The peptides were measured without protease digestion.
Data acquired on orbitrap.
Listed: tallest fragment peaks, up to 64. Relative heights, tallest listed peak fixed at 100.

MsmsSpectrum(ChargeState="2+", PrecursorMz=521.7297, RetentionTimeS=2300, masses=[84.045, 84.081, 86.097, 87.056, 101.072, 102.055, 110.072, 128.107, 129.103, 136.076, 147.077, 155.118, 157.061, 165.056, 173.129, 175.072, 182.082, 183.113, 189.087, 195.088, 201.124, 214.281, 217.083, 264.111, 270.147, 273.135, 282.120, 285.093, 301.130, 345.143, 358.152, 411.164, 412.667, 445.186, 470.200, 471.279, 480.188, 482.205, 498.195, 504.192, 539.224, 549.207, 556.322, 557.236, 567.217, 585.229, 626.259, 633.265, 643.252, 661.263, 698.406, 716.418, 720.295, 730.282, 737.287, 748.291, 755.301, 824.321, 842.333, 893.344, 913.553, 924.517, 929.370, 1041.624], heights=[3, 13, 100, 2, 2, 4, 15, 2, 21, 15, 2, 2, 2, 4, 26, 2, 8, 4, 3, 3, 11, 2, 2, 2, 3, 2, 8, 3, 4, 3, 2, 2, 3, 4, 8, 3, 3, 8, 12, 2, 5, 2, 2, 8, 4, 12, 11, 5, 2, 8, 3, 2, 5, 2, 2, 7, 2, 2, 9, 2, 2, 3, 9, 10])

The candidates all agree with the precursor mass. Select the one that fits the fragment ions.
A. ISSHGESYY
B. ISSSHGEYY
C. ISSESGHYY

The answer is ISSESGHYY, option C.

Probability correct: 99%
Interpreted peaks: {"84.045": "imm. E-18", "86.097": "imm. L/I", "102.055": "imm. E", "110.072": "imm. H", "136.076": "imm. Y", "147.077": "int. SS-28", "157.061": "int. SS-18", "173.129": "a2", "175.072": "int. SS", "182.082": "y1", "183.113": "b2-18", "189.087": "int. SE-28", "195.088": "int. GH", "201.124": "b2", "217.083": "int. SE", "264.111": "int. SGH-18", "270.147": "b3-18", "273.135": "int. HY-28", "282.120": "int. SGH", "301.130": "int. HY", "345.143": "y2", "358.152": "int. GHY", "411.164": "int. ESGH", "412.667": "y7-18^2", "445.186": "int. SGHY", "482.205": "y3", "539.224": "y4", "626.259": "y5", "737.287": "y6-18", "755.301": "y6", "824.321": "y7-18", "842.333": "y7", "929.370": "y8"}